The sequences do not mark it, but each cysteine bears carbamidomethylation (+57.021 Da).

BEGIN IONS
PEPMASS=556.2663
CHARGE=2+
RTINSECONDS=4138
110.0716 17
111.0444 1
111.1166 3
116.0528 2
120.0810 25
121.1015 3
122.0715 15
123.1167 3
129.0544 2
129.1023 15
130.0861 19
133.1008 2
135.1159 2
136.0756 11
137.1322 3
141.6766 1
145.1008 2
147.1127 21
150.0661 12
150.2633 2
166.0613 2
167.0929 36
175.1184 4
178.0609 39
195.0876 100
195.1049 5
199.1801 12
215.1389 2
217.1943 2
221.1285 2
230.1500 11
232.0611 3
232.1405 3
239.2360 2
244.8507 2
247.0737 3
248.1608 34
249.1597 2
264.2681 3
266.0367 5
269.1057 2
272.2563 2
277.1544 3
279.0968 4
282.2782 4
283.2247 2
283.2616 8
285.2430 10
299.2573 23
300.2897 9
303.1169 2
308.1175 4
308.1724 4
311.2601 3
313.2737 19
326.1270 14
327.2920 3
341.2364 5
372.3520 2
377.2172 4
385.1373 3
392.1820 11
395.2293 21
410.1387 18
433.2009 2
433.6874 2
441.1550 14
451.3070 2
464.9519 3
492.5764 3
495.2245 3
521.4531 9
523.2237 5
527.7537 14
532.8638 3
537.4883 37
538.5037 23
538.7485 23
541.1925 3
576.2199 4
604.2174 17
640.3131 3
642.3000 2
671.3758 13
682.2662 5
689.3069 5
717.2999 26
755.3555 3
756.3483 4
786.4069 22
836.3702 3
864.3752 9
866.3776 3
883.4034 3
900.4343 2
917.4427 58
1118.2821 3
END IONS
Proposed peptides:
1. GHMDYLFTK (prob. 99%)
Elemental formula: C51H74N12O14S
Calculated mass: 1110.5168 Da
Matched intensity: 60%
Backbone bonds with an ion: 8 of 8
Protein: Uroplakin-1a (UPK1A, O00322)
Organism: Homo sapiens
Measured neutral mass: 1110.518 Da
Stretches of unproven order: none
Peak identities: b_2 at 195.09, y_7 at 917.44, a_2 at 167.09, y_2 at 248.16, b_6 at 717.30, imm(F) at 120.08, y_6 at 786.41, y_3 at 395.23, y_1 at 147.11, y_1-NH3 at 130.09, internal-MDY at 410.14, imm(H) at 110.07, b_5 at 604.22, y_1-H2O at 129.10, b_4 at 441.16, y_8^2 at 527.75, b_3 at 326.13, y_5 at 671.38, internal-DYL at 392.18, y_2-H2O at 230.15, imm(Y) at 136.08, b_7 at 864.38, internal-MDYL at 523.22, a_6 at 689.31, a_5 at 576.22, internal-DY at 279.10, y_3-H2O at 377.22, b_3-H2O at 308.12, a_7 at 836.37, internal-MD at 247.07, internal-YL at 277.15, internal-YL-CO at 249.16, internal-HM at 269.11

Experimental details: The sample under study is from Homo sapiens. Fragmentation = HCD.